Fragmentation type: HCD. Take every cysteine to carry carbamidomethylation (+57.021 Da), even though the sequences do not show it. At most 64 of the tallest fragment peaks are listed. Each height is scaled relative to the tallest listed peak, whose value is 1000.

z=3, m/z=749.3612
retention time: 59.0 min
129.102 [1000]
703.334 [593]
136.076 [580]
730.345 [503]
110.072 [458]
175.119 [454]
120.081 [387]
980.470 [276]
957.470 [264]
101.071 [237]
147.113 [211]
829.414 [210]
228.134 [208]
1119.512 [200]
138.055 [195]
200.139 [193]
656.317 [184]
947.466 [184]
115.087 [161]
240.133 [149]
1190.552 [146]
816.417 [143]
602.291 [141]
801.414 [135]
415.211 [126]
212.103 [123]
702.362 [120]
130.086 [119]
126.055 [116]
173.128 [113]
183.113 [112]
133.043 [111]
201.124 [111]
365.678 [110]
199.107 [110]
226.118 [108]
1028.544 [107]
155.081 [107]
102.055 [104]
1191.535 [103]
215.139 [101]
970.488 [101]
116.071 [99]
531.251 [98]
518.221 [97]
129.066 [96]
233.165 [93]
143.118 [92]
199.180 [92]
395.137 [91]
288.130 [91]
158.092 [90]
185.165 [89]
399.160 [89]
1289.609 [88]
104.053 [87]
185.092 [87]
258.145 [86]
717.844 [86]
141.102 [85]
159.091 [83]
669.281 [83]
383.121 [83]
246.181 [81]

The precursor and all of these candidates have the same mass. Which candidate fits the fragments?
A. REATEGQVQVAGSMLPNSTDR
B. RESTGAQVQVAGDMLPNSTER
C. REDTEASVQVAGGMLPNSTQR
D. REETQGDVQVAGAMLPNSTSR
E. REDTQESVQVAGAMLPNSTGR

B.

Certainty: 90%
Annotated peaks: 101.071 [Q immonium], 102.055 [E immonium], 104.053 [M immonium], 158.092 [y(1)-NH3], 175.119 [y(1)], 228.134 [internal VAG], 365.678 [b(7)++], 415.211 [b(8)++], 531.251 [b(5)], 602.291 [b(6)], 703.334 [y(6)], 730.345 [b(7)], 801.414 [a(8)], 816.417 [y(7)], 829.414 [b(8)], 947.466 [y(8)], 957.470 [b(9)], 1119.512 [y(10)], 1190.552 [y(11)], 1289.609 [y(12)]